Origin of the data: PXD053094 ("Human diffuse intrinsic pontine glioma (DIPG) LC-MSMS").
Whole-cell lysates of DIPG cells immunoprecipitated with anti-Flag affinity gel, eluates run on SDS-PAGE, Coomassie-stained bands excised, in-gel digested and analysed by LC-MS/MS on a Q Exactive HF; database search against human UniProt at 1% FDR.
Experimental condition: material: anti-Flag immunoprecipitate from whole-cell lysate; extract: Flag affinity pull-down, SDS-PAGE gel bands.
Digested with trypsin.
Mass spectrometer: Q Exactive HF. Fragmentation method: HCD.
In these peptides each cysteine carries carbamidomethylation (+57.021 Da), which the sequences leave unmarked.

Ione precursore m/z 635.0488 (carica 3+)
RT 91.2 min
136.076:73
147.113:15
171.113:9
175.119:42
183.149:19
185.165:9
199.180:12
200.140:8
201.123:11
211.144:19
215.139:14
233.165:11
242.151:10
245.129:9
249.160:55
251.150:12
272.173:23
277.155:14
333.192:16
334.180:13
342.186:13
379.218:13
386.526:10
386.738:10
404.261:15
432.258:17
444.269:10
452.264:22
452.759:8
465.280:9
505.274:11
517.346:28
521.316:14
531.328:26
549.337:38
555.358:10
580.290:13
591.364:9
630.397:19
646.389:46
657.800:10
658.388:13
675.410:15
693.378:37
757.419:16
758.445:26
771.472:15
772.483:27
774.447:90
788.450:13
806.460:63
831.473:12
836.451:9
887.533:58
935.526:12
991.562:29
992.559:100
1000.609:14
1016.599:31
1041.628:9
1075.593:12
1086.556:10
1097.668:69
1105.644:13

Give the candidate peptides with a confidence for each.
{"MPLHTIIPLLQELTKR": "high, 99%"}

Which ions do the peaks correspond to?
175.12 [y1], 404.26 [y3], 517.35 [y4], 646.39 [y5], 774.45 [y6], 887.53 [y7], 444.27 [y7^2], 1000.61 [y8], 1097.67 [y9], 549.34 [y9^2], 521.32 [y13^3], 591.36 [y15^3], 342.19 [b3], 580.29 [b5], 693.38 [b6], 806.46 [b7], 452.26 [b8^2], 1016.60 [b9], 757.42 [y6-NH3], 379.22 [y6-NH3^2], 788.45 [b7-H2O], 183.15 [internal-PL-CO], 211.14 [internal-PL], 215.14 [internal-TI], 242.15 [internal-LQ], 251.15 [internal-LH], 465.28 [internal-LHTI]